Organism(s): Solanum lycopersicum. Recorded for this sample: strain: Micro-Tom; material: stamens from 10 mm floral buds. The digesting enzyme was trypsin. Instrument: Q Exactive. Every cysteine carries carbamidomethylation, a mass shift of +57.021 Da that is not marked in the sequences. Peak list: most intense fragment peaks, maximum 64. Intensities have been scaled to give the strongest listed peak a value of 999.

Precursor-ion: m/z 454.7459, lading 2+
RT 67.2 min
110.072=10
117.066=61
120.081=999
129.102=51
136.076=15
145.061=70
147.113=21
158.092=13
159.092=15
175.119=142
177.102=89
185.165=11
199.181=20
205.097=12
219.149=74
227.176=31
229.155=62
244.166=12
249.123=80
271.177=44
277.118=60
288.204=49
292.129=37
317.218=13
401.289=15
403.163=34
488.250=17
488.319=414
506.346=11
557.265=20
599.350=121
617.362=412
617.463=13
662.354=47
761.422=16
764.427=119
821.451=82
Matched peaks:
117.066 a_2
120.081 imm(F)
145.061 b_2
158.092 y_1-NH3
175.119 y_1
177.102 GF-CO internal
199.181 LL-CO internal
205.097 GF internal
227.176 LL internal
249.123 FE-CO internal
271.177 y_2-NH3
277.118 FE internal
288.204 y_2
292.129 b_3
401.289 y_3
403.163 b_4-H2O
488.319 y_4
599.350 y_5-H2O
617.362 y_5
764.427 y_6
821.451 y_7
Top candidate: SGFESLLR (confidence 99%)
Calculated monoisotopic mass: 907.4763 Da
Explained intensity: 88%
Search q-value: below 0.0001
Measured neutral mass: 907.477 Da
Residues the ladder does not order: none